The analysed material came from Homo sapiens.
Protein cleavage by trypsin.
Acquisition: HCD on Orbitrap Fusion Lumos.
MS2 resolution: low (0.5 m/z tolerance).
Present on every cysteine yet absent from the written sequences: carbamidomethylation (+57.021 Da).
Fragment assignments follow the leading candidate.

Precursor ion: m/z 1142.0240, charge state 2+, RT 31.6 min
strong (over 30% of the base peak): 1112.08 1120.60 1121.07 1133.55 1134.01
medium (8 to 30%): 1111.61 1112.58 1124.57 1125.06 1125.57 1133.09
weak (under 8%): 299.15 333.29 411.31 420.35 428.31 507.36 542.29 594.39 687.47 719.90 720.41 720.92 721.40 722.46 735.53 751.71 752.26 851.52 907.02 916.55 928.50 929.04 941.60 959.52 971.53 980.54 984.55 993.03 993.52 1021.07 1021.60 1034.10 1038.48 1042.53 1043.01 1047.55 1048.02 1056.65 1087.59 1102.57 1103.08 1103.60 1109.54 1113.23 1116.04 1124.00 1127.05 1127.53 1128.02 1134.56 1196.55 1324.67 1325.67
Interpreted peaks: none made
Proposed sequence: none found
Observed mass: 2282.033 Da